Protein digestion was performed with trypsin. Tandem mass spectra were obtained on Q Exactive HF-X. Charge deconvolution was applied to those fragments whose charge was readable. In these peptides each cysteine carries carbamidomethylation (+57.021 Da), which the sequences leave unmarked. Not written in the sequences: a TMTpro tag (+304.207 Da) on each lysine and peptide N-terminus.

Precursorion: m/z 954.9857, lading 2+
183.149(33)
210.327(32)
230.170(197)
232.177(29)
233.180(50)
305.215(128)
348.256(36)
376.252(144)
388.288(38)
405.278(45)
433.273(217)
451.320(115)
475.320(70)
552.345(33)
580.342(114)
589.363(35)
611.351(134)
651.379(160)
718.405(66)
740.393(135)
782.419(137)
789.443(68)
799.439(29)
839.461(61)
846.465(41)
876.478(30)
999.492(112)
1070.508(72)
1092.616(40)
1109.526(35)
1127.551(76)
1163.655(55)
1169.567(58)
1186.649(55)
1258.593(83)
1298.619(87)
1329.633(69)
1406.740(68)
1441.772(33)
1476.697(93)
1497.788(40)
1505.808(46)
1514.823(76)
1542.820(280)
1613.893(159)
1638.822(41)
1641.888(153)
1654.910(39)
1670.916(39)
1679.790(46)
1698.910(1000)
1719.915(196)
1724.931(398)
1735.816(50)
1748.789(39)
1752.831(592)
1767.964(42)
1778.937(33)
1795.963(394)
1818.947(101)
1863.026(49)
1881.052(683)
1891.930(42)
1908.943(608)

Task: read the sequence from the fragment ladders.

Given a precursor m/z of 954.9857 and a charge of 2+, the neutral mass equals 1907.957 Da.

Starting from water plus a proton (19.018), the y series reads from the C-terminus:
y1 451.320: +432.302 = K(+304.21)
y2 611.351: +160.031 = C(+57.02)
y3 740.393: +129.042 = a mass that would fit E
y4 839.461: +99.068 = V
y5 999.492: +160.031 = C(+57.02)
y6 1127.551: +128.059 = Q
y7 1258.593: +131.042 = M
y8 1329.633: +71.040 = A
y9 1476.697: +147.064 = F
Gap from the last y ion to MH+: 432.27 = Q with the terminal +304.21

b ladder as read from the N-terminus, with a proton (1.007) as the base:
b1 433.273: +432.266 = Q with the terminal +304.21
b2 580.342: +147.069 = F
b3 651.379: +71.037 = A
b4 782.419: +131.040 = M
b6 1070.508: +288.089 = a gap, perhaps C(+57.02) + Q
b7 1169.567: +99.059 = V
b8 1298.619: +129.052 = a mass that would fit E
The whole peptide (MH+ - H2O) lies 592.33 above the last b ion, matching a gap, perhaps C(+57.02) + K(+304.21)

Result: QFAMQCV(129.052 Da)CK, incomplete where a mass is shown.

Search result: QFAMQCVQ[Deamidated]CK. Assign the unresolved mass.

The gap of 129.052 is Q[Deamidated], calculated 129.043.
Whole peptide: calculated 1907.955 Da, measured 1907.957.

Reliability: almost certain
Labelled peaks:
305.215  whole tag
405.278  a1
433.273  b1
451.320  y1
552.345  a2
580.342  b2
611.351  y2
651.379  b3
740.393  y3
782.419  b4
839.461  y4
999.492  y5
1070.508  b6
1127.551  y6
1169.567  b7
1258.593  y7
1298.619  b8
1329.633  y8
1476.697  y9